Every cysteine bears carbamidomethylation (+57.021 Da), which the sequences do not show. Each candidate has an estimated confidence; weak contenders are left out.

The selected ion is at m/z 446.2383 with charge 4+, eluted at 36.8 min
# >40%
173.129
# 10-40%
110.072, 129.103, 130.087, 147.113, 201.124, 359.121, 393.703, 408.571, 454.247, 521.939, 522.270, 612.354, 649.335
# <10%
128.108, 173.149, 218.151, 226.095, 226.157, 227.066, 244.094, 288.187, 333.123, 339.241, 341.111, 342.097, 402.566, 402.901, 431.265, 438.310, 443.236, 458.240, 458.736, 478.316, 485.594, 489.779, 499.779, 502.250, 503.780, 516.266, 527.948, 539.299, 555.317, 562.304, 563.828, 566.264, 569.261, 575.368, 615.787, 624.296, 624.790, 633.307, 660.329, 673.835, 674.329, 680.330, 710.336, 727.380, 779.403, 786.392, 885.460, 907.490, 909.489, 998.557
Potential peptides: {"SLQDDPKLVHSMNVAK": "50%", "SIQDDPKLVHSMNVAK": "50%"}
The I/L forms fit the peaks equally well.
Observed mass: 1780.924 Da
Peak identities under the best match: Imm-H 110.072, y1-H2O 129.103, y1-NH3 130.087, y1 147.113, a2 173.129, b2 201.124, y2 218.151, internal PK 226.157, internal QD 244.094, internal SMN 333.123, internal PKL 339.241, internal QDD 359.121, y7²⁺ 393.703, y11³⁺ 408.571, y4 431.265, internal PKLV 438.310, y8²⁺ 443.236, internal KLVH 478.316, y9²⁺ 499.779, b14³⁺ 522.270, y14³⁺ 527.948, y10-NH3²⁺ 555.317, y5 562.304, y10²⁺ 563.828, internal PKLVH 575.368, y11²⁺ 612.354, y6 649.335, y13²⁺ 727.380, y7 786.392, y8 885.460, y9 998.557

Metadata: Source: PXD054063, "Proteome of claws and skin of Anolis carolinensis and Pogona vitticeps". Organisms in this study: Anolis carolinensis and Pogona vitticeps. Sample details: material: back skin. Digest: trypsin. The peptide ions were fragmented by HCD; the mass spectrometer was Orbitrap Exploris 480.